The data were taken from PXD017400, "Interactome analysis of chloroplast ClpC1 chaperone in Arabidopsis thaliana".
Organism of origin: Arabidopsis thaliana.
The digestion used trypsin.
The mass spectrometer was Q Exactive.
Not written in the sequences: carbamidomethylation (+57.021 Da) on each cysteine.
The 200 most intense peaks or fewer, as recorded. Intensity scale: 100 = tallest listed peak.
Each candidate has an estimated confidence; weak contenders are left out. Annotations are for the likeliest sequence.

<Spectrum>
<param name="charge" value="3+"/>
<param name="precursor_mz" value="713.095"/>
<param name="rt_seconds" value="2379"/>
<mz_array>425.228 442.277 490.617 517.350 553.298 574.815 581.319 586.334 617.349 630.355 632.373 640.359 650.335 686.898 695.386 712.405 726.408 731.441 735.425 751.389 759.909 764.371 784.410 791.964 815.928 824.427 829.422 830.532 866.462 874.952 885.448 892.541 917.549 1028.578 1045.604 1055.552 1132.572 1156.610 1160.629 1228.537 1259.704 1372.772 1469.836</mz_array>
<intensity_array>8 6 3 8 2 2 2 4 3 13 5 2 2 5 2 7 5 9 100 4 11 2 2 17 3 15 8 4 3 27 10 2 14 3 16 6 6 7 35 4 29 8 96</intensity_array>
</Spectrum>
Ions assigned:
517.350: y4+
632.373: y5+ +D
731.441: y6+ +V
917.549: y8+ +SV
1045.604: y9+ +Q
1160.629: y10+ +D
1259.704: y11+ +V
630.355: y11++
1372.772: y12+ +I
686.898: y12++
1469.836: y13+ +P
735.425: y13++
791.964: y14++ +I
1028.578: y9-NH3+
726.408: y13-H2O++
553.298: PIVDQ internal
Sequences that fit:
#1 LLQSLIPIVDQSVVDKTIR	high, 99%
Modifications: none; Bond coverage: 10 of 18; Organism: Arabidopsis thaliana; Neutral mass: 2136.263 Da; Order not shown by the fragments: L1-L5, S12-V13, K16-R19